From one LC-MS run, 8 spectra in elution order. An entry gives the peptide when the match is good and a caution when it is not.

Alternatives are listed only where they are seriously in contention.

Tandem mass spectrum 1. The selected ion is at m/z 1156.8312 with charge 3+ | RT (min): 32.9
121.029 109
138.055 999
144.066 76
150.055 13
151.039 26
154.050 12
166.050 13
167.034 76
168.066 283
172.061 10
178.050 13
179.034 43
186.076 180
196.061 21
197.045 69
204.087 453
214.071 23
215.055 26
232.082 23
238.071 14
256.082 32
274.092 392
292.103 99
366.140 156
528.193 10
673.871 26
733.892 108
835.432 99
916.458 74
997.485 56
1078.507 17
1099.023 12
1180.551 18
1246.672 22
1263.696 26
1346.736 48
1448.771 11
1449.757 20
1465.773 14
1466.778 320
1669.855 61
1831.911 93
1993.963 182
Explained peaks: -
Ranked matches: no confident match

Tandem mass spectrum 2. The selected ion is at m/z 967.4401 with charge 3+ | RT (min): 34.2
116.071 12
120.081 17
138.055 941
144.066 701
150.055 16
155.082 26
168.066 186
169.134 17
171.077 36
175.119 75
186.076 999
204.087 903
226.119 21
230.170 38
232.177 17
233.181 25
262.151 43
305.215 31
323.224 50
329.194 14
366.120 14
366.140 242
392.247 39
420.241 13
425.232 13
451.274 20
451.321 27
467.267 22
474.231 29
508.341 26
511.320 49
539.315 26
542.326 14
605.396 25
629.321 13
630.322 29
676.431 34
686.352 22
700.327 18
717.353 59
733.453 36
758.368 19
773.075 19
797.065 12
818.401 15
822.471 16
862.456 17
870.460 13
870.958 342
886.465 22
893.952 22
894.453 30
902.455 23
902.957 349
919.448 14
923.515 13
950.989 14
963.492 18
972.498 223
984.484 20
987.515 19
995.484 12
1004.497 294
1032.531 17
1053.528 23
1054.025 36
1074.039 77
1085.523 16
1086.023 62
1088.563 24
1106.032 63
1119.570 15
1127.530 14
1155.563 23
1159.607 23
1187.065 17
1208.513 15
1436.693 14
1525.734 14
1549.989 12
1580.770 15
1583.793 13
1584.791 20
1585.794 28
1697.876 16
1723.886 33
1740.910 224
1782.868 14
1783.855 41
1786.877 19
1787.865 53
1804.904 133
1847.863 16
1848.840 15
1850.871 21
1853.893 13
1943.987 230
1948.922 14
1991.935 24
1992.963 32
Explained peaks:
ion	m/z
y1	175.119
y6	717.353
y7	818.401
y8	919.448
y9	1032.531
y10	1119.570
b1	392.247
b2	539.315
b3	686.352
b5	886.465
b6	987.515
b7	1088.563
y6-NH3	700.327
b5-CH4SO	822.471
b6-CH4SO	923.515
a2	511.320
oxonium HexNAc fragment	138.055
oxonium HexNAc fragment	144.066
oxonium HexNAc-2H2O	168.066
oxonium HexNAc-H2O	186.076
oxonium HexNAc	204.087
oxonium HexHexNAc	366.140
Y0^2	902.957
Y1^2	1004.497
Y0	1804.904
imm. F	120.081
cleaved tag	305.215
Ranked matches:
  (tmtpro)-SFM(ox)SLTTPTQSER with O-linked sugar of composition HexNAc3Hex3 (+1095.397 Da) (unlocalised) | 90%

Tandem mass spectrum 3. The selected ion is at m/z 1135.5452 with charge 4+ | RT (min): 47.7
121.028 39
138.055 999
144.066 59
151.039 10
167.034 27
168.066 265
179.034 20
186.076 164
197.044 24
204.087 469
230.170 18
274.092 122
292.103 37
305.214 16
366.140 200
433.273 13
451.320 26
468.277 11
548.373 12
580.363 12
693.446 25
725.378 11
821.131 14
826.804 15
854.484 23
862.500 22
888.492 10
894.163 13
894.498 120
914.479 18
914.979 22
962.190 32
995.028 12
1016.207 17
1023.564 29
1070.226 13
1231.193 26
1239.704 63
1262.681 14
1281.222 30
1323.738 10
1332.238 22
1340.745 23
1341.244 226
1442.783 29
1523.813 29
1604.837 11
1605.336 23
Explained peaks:
ion	m/z
y1	451.320
y2	580.363
y3	693.446
y6	1023.564
b1	468.277
b3	725.378
oxonium HexNAc fragment	138.055
oxonium HexNAc fragment	144.066
oxonium HexNAc-2H2O	168.066
oxonium HexNAc-H2O	186.076
oxonium HexNAc	204.087
oxonium HexHexNAc	366.140
Y0^3	826.804
Y1^3	894.498
Y2^3	962.190
Y3^3	1016.207
Y4^3	1070.226
Y0^2	1239.704
Y1^2	1341.244
Y2^2	1442.783
Y3^2	1523.813
Y4^2	1604.837
cleaved tag	305.214
Y4^2 M+1	1605.336
Ranked matches:
  (tmtpro)-YEQAK(tmtpro)NISQDLEK(tmtpro), glycosylated (about 2061 Da of glycan, composition uncertain) | 90%

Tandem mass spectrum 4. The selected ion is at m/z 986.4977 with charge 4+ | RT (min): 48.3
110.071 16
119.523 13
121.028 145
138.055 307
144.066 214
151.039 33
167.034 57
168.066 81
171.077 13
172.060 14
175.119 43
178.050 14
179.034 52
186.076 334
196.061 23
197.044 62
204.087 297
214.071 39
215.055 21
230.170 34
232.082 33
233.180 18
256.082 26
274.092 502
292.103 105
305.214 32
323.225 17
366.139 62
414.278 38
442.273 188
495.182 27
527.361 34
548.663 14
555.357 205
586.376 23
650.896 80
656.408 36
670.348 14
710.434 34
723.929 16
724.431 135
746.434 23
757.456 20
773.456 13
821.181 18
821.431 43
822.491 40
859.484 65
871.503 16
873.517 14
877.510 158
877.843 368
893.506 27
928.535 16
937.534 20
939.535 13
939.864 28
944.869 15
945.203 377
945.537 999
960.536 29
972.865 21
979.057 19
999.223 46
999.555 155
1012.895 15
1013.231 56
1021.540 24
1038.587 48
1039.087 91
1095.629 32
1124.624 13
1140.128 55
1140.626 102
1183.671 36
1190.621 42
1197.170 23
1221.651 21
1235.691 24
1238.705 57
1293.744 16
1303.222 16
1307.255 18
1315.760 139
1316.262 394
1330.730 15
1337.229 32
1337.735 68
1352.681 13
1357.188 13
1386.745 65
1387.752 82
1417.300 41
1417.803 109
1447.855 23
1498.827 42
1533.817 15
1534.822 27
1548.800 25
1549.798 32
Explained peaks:
ion	m/z
y1	175.119
y6	656.408
y7	757.456
y11	1183.671
y12	1330.730
y16^2	1038.587
b1	442.273
b2	555.357
b5^2	586.376
b6^2	650.896
b7	1447.855
b7^2	724.431
b9^2	822.491
b9^3	548.663
b11^2	937.534
b11-H2O^2	928.535
b12-H2O^2	979.057
a1	414.278
a2	527.361
oxonium HexNAc fragment	138.055
oxonium HexNAc fragment	144.066
oxonium HexNAc-2H2O	168.066
oxonium HexNAc-H2O	186.076
oxonium HexNAc	204.087
oxonium NeuAc-H2O	274.092
oxonium NeuAc	292.103
oxonium HexHexNAc	366.139
Y0^3	877.510
Y1^3	945.203
Y0^2	1315.760
Y1^2	1417.300
internal PSK(tmtpro)E	746.434
internal PSK(tmtpro)EF	893.506
imm. H	110.071
cleaved tag	305.214
Y0^3 M+1	877.843
Y1^3 M+1	945.537
y16^2 M+1	1039.087
Y0^2 M+1	1316.262
Y1^2 M+1	1417.803
Ranked matches:
  (tmtpro)-HIPSK(tmtpro)EFPVTETPLVTAR with O-linked sugar of composition HexNAc2Hex2NeuAc2 (+1312.455 Da) (unlocalised) | 90%

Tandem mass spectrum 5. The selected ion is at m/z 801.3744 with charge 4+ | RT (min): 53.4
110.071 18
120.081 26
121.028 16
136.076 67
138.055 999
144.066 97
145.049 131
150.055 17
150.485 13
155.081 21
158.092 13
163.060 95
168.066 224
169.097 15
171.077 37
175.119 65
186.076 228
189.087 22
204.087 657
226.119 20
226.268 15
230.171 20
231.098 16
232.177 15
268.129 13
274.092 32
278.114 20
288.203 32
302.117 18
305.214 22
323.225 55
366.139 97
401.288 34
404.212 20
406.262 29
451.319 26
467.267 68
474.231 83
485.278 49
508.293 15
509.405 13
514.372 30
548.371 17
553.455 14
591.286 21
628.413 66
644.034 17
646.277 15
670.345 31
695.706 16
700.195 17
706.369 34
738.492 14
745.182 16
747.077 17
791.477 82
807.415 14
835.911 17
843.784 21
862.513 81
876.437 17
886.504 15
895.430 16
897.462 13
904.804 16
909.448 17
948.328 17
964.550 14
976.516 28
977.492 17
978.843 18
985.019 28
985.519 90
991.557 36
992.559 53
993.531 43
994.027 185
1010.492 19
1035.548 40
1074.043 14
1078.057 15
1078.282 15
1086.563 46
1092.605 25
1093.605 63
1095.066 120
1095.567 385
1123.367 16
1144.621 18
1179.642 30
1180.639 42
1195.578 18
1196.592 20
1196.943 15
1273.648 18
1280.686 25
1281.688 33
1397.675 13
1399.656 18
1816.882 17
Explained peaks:
ion	m/z
y1	175.119
y2	288.203
y3	401.288
y4	514.372
y5	628.413
y6	791.477
y7	862.513
y8	991.557
y9	1092.605
y10	1179.642
y11	1280.686
b1	406.262
b4	706.369
b5	807.415
b9	1195.578
y1-NH3	158.092
b6-H2O	876.437
b7-H2O	977.492
oxonium HexNAc fragment	138.055
oxonium HexNAc fragment	144.066
oxonium HexNAc-2H2O	168.066
oxonium HexNAc-H2O	186.076
oxonium HexNAc	204.087
oxonium HexHexNAc	366.139
Y0^2	993.531
Y1^2	1095.066
internal TS-H2O	171.077
internal TS	189.087
internal TE	231.098
internal YN	278.114
imm. Y	136.076
cleaved tag	305.214
y10 M+1	1180.639
b9 M+1	1196.592
y11 M+1	1281.688
Ranked matches:
  (tmtpro)-TAN(HexNAc2Hex5)DTSTEAYNLLLR | 90%
Backbone bonds with an ion: 12 of 14

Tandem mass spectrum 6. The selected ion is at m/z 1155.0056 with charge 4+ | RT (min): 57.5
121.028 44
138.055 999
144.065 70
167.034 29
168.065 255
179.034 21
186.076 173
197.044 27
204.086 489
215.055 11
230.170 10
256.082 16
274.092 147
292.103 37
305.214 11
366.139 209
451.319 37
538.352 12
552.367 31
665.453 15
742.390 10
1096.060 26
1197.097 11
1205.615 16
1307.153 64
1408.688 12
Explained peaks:
ion	m/z
y1	451.319
y2	552.367
y3	665.453
oxonium HexNAc fragment	138.055
oxonium HexNAc fragment	144.065
oxonium HexNAc-2H2O	168.065
oxonium HexNAc-H2O	186.076
oxonium HexNAc	204.086
oxonium NeuAc-H2O	274.092
oxonium NeuAc	292.103
oxonium HexHexNAc	366.139
Y0^2	1205.615
Y1^2	1307.153
Y2^2	1408.688
cleaved tag	305.214
Ranked matches:
  (tmtpro)-TAVN(HexNAc4Hex5NeuAc2)C(cam)SSDFDAC(cam)LITK(tmtpro) at M+2 | 90%
Backbone bonds with an ion: 3 of 15

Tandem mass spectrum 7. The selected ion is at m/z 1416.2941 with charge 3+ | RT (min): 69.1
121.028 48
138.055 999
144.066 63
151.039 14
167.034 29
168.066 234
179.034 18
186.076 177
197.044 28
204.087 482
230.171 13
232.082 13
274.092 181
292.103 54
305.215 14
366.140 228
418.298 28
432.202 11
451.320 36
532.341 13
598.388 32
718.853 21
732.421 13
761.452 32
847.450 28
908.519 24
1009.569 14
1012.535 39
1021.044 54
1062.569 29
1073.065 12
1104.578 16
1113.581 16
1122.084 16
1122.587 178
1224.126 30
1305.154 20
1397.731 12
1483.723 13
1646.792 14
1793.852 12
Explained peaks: -
Ranked matches: no peptide assigned

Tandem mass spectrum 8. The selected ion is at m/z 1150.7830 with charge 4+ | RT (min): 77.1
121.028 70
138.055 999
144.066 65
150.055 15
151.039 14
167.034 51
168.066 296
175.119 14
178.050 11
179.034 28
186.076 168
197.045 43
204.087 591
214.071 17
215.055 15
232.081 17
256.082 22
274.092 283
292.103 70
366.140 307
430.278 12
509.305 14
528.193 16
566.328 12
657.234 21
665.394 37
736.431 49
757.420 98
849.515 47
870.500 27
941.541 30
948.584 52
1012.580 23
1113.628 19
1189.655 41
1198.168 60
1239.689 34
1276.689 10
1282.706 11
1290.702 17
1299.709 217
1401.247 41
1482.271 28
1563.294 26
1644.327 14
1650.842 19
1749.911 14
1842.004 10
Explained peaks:
ion	m/z
y1	175.119
y4	430.278
y7	757.420
y8	870.500
y9	941.541
y10	1012.580
y11	1113.628
y12	1276.689
b2	509.305
b3	566.328
b4	665.394
b5	736.431
b6	849.515
b7	948.584
b10	1282.706
oxonium HexNAc fragment	138.055
oxonium HexNAc fragment	144.066
oxonium HexNAc-2H2O	168.066
oxonium HexNAc-H2O	186.076
oxonium HexNAc	204.087
oxonium NeuAc-H2O	274.092
oxonium NeuAc	292.103
oxonium HexHexNAc	366.140
oxonium Hex2HexNAc	528.193
oxonium HexHexNAcNeuAc	657.234
Y0^2	1198.168
Y1^2	1299.709
Y2^2	1401.247
Y3^2	1482.271
Y4^2	1563.294
Y5^2	1644.327
Ranked matches:
  (tmtpro)-GFGVAIVGN(HexNAc4Hex5NeuAc2)YTAALPTEAALR | 90%
Backbone bonds with an ion: 14 of 20

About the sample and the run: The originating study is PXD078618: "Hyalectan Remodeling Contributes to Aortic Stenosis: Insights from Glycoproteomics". The biological material was derived from Homo sapiens. Glycoproteomic profiling of human aortic valve leaflets to study extracellular matrix and proteoglycan (hyalectan) remodeling in calcific aortic valve disease. Control valves from transplant donors were compared with noncalcified and calcified regions of diseased valves, multiplexed by TMTpro labelling with a pooled reference channel. The sample: material: aortic valve leaflet; extract: guanidine HCl extract, glycopeptide enriched (HILIC-Z); multiplexed groups: control valve, noncalcified and calcified regions of diseased valve, pooled reference. Digestion: trypsin. The measurements used Orbitrap Ascend as the mass spectrometer and HCD for fragmentation.